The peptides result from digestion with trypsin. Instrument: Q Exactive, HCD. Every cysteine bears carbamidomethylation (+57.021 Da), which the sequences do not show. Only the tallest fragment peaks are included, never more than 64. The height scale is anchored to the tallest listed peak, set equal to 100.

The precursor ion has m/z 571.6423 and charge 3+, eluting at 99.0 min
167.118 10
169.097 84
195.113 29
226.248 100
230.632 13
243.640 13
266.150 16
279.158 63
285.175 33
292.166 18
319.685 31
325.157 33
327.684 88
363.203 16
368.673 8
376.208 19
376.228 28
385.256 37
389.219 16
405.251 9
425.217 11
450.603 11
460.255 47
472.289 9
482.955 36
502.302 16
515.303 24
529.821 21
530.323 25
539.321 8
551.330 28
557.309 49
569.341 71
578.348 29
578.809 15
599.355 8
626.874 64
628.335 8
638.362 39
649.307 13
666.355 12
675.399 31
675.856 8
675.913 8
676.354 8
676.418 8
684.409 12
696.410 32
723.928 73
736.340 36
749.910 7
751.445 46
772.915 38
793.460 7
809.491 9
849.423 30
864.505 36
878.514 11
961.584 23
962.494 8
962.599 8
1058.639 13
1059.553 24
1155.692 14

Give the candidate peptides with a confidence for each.
#1 APPPPPPPLLS[+79.9663]PSPLR (90%)
#2 APPPPPPPLLSPS[+79.9663]PLR (5%)

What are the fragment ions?
385.256 (y3) | 472.289 (y4) | 569.341 (y5) | 285.175 (y5^2+) | 736.340 (y6) | 368.673 (y6^2+) | 849.423 (y7) | 425.217 (y7^2+) | 1059.553 (y9) | 578.809 (y10^2+) | 675.856 (y12^2+) | 772.915 (y14^2+) | 169.097 (b2) | 266.150 (b3) | 363.203 (b4) | 460.255 (b5) | 557.309 (b6) | 864.505 (b9) | 551.330 (y5-H2O) | 638.362 (y6-H3PO4) | 319.685 (y6-H3PO4^2+) | 751.445 (y7-H3PO4) | 376.228 (y7-H3PO4^2+) | 961.584 (y9-H3PO4) | 1058.639 (y10-H3PO4) | 529.821 (y10-H3PO4^2+) | 1155.692 (y11-H3PO4) | 578.348 (y11-H3PO4^2+) | 626.874 (y12-H3PO4^2+) | 675.399 (y13-H3PO4^2+) | 723.928 (y14-H3PO4^2+) | 167.118 (internal-PP-CO) | 195.113 (internal-PP) | 292.166 (internal-PPP) | 389.219 (internal-PPPP) | 405.251 (internal-PPPL) | 502.302 (internal-PPPPL) | 599.355 (internal-PPPPPL) | 530.323 (y10-H3PO4^2+ iso1) | 676.354 (y12^2+ iso1)

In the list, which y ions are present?
y3, y4, y5, y6, y7, y9, y10, y12 and y14.

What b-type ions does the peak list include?
b2, b3, b4, b5, b6 and b9.

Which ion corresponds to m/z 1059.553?
The ion y9 accounts for m/z 1059.553: the last 9 residues (PLLSPSPLR), charge 1+.